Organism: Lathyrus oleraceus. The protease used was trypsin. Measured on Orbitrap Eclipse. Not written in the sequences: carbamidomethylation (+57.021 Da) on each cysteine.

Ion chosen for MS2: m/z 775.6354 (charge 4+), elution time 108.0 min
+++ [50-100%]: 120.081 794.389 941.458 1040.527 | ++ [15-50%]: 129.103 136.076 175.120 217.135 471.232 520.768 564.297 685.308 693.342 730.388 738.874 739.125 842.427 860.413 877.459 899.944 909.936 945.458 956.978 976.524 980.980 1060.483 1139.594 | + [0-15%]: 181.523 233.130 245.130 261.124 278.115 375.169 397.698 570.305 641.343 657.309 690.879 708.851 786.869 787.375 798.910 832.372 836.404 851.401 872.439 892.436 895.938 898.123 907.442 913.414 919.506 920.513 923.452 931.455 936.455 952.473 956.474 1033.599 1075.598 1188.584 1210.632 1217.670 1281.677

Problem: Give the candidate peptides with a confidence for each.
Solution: FPYNYFLDKLDSSEVAAVVFTENM[Oxidation]KR (98%)

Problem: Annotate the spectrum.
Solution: 120.081 [imm F], 136.076 [imm Y], 175.120 [y1], 217.135 [a2], 233.130 [PY-CO internal], 245.130 [b2], 261.124 [PY internal], 278.115 [YN internal], 375.169 [PYN internal], 397.698 [y6(2+)], 471.232 [y7(2+)], 520.768 [y8(2+)], 564.297 [y4], 570.305 [y9(2+)], 641.343 [y11(2+)], 657.309 [a5], 685.308 [b5], 690.879 [y12(2+)], 693.342 [y5], 708.851 [b11(2+)], 730.388 [y6-CH4SO], 738.874 [y25(4+)], 739.125 [y25(4+) isotope], 786.869 [b13-H2O(2+)], 787.375 [b13-NH3(2+)], 794.389 [y6], 798.910 [y14(2+)], 832.372 [b6], 842.427 [y15(2+)], 851.401 [b14-H2O(2+)], 860.413 [b14(2+)], 877.459 [y7-CH4SO], 898.123 [y23(3+)], 899.944 [y16(2+)], 909.936 [b15(2+)], 923.452 [y7-H2O], 936.455 [b16-H2O(2+)], 941.458 [y7], 945.458 [b7], 952.473 [y24(3+)], 956.474 [y17(2+)], 956.978 [y17(2+) isotope], 976.524 [y8-CH4SO], 980.980 [b17(2+)], 1040.527 [y8], 1060.483 [b8], 1075.598 [y9-CH4SO], 1139.594 [y9], 1188.584 [b9], 1210.632 [y10], 1217.670 [y11-CH4SO], 1281.677 [y11]